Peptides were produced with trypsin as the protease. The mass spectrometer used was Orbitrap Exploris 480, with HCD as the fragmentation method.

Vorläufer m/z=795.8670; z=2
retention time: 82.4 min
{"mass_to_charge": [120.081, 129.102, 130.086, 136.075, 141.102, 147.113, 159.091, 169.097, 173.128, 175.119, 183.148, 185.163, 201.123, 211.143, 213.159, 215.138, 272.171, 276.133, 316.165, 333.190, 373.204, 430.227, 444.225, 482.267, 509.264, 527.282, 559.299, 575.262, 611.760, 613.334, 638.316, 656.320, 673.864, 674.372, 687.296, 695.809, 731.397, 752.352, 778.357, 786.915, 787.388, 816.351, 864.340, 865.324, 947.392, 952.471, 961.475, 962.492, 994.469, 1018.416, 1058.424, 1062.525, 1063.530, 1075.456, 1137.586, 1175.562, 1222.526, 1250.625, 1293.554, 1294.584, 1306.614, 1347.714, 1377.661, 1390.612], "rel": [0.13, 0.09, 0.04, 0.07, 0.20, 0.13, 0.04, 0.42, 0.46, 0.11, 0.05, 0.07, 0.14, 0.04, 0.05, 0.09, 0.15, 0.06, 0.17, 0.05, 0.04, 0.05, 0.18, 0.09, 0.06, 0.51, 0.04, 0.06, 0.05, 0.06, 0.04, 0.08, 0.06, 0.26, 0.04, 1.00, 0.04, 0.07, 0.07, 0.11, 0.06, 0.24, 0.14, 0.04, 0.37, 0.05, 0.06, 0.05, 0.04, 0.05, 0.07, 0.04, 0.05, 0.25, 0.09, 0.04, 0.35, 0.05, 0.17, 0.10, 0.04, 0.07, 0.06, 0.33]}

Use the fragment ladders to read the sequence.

A neutral mass of 1589.719 Da follows from the precursor at m/z 795.8670 with charge 2+.

In the y series, reading runs from the C-terminus and begins at water plus a proton (19.018):
y1 147.113: +128.095 = K
y3 373.204: +226.091 = a gap (could be E + P, in either order)
y4 430.227: +57.023 = G
y5 527.282: +97.055 = P
y6 656.320: +129.038 = E
y7 816.351: +160.031 = C(+57.02)
y8 947.392: +131.041 = M
y9 1075.456: +128.064 = Q
y10 1222.526: +147.070 = F
y11 1293.554: +71.028 = A
y12 1390.612: +97.058 = P
What is left from the last y ion to MH+: 200.11 = a gap (could be L/I + S, or T + V, in either order)

These steps get as far as <200.11>PAFQMC[+57.0215]EPG<226.091>K, leaving the gaps open.

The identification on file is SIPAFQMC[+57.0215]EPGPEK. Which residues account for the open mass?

SI accounts for the 200.11 gap (calc. 200.116).
PE accounts for the 226.091 gap (calc. 226.095).
Whole peptide: calculated 1589.722 Da, measured 1589.719.

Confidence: 99%
Explained peaks: 120.081 is imm(F) | 129.102 is y1-H2O | 130.086 is y1-NH3 | 141.102 is int PA-CO | 147.113 is y1 | 169.097 is int PA | 173.128 is a2 | 183.148 is int IP-CO | 201.123 is b2 | 211.143 is int IP | 276.133 is int FQ | 316.165 is int PAF | 373.204 is y3 | 430.227 is y4 | 444.225 is int PAFQ | 509.264 is y5-H2O | 527.282 is y5 | 575.262 is int PAFQM | 611.760 is y10 2+ | 638.316 is y6-H2O | 656.320 is y6 | 687.296 is y12-NH3 2+ | 695.809 is y12 2+ | 752.352 is y13 2+ | 816.351 is y7 | 947.392 is y8 | 1058.424 is y9-NH3 | 1075.456 is y9 | 1222.526 is y10 | 1293.554 is y11 | 1390.612 is y12